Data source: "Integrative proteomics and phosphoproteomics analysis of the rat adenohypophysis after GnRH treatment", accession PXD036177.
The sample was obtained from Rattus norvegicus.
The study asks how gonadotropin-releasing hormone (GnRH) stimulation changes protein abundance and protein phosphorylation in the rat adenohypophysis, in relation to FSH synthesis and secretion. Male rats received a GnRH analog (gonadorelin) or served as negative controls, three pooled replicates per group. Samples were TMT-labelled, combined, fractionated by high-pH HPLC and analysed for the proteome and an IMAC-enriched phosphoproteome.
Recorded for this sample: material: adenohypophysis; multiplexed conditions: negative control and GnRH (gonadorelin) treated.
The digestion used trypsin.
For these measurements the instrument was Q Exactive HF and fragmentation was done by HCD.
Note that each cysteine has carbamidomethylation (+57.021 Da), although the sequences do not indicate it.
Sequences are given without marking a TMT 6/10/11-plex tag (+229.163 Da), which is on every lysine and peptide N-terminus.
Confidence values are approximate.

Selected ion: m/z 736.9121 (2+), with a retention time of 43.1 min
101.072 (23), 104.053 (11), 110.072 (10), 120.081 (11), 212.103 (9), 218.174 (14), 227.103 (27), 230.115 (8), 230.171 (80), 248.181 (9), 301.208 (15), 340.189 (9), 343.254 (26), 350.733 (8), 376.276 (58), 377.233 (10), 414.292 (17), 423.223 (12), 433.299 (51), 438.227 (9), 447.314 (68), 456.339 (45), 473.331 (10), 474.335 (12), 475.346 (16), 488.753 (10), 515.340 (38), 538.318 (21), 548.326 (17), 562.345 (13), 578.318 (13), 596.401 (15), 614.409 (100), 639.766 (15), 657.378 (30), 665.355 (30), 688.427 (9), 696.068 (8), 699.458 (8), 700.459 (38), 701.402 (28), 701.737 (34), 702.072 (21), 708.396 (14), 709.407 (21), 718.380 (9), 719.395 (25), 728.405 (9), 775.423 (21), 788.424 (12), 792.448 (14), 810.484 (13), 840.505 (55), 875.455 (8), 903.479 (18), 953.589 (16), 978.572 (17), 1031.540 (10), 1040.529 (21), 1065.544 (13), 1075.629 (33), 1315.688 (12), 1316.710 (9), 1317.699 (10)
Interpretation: FSNFSIN[+0.9840]GK (fair)
What each peak is: 376.276: y1; 433.299: y2; 548.326: y3; 578.318: b3; 1040.529: b7; 728.405: p-NH3²⁺; 120.081: F immonium; 230.171: whole tag